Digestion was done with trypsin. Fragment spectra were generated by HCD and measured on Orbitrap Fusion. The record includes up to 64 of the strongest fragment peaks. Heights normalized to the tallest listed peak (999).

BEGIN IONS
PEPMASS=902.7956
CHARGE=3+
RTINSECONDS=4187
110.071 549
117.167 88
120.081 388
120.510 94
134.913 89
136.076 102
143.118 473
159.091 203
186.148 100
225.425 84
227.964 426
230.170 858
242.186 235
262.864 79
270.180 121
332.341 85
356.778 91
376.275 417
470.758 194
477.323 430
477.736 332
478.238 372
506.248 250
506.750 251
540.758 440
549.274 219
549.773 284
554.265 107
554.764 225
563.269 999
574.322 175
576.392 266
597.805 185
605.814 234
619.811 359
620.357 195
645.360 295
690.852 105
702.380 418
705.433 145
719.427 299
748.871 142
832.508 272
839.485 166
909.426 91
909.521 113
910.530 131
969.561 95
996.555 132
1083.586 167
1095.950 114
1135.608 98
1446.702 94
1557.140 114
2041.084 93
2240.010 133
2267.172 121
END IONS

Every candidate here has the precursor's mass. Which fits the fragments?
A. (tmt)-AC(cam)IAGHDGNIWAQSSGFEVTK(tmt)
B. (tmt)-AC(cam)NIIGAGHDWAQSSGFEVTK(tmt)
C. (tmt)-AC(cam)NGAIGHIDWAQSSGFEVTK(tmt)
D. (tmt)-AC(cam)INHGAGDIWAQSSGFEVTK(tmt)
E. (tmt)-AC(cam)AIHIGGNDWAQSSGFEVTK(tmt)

(A)
Matches among the b and y ions: 14 for A, 8 for B, 8 for C, 10 for D and 9 for E.

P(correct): 99%
Peak identities: 563.269 (b9^2), 230.170 (cleaved tag), 110.071 (imm(H)), 477.323 (y2), 702.380 (b5), 376.275 (y1), 120.081 (imm(F)), 478.238 (b7^2 13C), 619.811 (b10^2), 477.736 (b7^2), 645.360 (b4), 576.392 (y3), 506.750 (b8^2 13C), 506.248 (b8^2), 159.091 (imm(W)), 574.322 (b3), 1083.586 (y8), 705.433 (y4), 996.555 (y7), 910.530 (y6 13C), 909.521 (y6), 554.265 (b9-H2O^2)